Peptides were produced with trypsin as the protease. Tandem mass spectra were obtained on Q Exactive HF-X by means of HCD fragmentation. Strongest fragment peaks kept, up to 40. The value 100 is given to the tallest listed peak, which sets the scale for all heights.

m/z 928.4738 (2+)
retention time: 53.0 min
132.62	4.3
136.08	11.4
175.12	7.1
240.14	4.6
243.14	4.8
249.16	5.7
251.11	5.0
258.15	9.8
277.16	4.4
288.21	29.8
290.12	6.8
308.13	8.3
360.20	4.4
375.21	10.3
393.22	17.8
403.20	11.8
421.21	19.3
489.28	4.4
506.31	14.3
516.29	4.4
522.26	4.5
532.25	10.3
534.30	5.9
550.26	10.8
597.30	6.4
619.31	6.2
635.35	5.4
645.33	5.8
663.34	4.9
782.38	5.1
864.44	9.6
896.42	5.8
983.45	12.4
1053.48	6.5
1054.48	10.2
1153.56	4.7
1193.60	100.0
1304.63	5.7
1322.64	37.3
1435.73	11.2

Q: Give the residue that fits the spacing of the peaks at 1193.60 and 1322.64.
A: The gap equals 129.04 and corresponds to glutamate (E), which has a residue mass of 129.04.

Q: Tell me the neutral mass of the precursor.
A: From (m/z − 1.00728) × 2 we get 1854.933 Da.

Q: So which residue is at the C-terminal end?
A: R, arginine.

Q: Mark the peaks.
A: {"175.12": "y1", "288.21": "y2", "619.31": "y5", "782.38": "y6", "896.42": "y7", "983.45": "y8", "1193.60": "y10", "597.30": "y10++", "1322.64": "y11", "1435.73": "y12", "258.15": "b3", "421.21": "b4", "534.30": "b5", "663.34": "b6", "1304.63": "y11-H2O", "240.14": "b3-H2O", "403.20": "b4-H2O", "516.29": "b5-H2O", "645.33": "b6-H2O", "393.22": "a4", "506.31": "a5", "635.35": "a6", "243.14": "IE internal", "249.16": "YI-CO internal", "251.11": "SY internal", "277.16": "YI internal", "290.12": "GSY-H2O internal", "308.13": "GSY internal", "136.08": "imm. Y"}

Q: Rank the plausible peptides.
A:
- LGSYIEPLSNYSEDIR - 0.99

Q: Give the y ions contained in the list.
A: y1, y2, y5, y6, y7, y8, y10, y11 and y12.

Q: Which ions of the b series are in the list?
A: b3, b4, b5 and b6.

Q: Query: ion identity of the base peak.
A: m/z 1193.60 represents y10, namely the last 10 residues (PLSNYSEDIR), charge 1+.

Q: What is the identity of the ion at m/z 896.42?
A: m/z 896.42, ion y7, the last 7 residues (NYSEDIR), charge 1+.